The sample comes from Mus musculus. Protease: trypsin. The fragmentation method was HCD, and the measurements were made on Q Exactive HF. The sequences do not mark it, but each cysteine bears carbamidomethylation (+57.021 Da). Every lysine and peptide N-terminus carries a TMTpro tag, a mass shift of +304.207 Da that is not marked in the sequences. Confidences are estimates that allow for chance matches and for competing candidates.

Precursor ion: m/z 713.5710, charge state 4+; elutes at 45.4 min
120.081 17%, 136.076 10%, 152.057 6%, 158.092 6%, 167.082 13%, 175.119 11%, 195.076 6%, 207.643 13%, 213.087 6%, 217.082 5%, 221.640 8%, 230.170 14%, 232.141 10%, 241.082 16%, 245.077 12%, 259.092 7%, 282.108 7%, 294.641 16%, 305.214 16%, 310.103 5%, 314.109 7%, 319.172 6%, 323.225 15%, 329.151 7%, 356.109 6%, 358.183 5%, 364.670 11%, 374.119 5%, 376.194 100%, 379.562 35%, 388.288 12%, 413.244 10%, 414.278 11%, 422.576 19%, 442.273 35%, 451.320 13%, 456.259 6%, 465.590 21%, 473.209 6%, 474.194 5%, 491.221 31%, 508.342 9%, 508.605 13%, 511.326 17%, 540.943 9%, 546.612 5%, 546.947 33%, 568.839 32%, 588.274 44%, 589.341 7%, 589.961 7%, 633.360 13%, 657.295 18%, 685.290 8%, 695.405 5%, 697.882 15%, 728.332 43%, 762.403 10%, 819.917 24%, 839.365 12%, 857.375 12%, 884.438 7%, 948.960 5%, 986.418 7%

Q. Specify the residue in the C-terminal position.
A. Arginine, i.e. R.

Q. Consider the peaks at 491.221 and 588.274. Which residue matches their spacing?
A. For a gap of 97.053, the match is proline (P), with residue mass 97.053.

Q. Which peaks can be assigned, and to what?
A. y4 376.194, y6 588.274, y8-H3PO4 728.332, b4+++ 379.562, b1 442.273, b8+++ 546.947, b4++ 568.839, y5 491.221, b8++ 819.917, b6+++ 465.590, b5+++ 422.576, y7-H3PO4 657.295, b3++ 511.326, imm(F) 120.081, whole tag 305.214, int(EE-H2O) 241.082, y6++ 294.641, b6++ 697.882, b5++ 633.360, b7+++ 508.605, int(DE) 245.077, y9-H3PO4 857.375, y1 175.119, y8-H3PO4++ 364.670, a1 414.278, b7++ 762.403, y2 232.141, b1++ 221.640, b9+++ 589.961, b2 589.341, y7-H3PO4++ 329.151, b9++ 884.438, int(EE) 259.092, y10-H3PO4 986.418, int(DEE-H2O) 356.109, int(PD) 213.087, y1-NH3 158.092, y5-H2O 473.209, y3 319.172, int(DEE) 374.119, b10++ 948.960, int(FKD) 695.405, int(DE-CO) 217.082, y5-NH3 474.194, y4-H2O 358.183

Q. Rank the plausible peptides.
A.
#1 HFKDEEEDEEEAS[Phospho]PDGSGR (99%)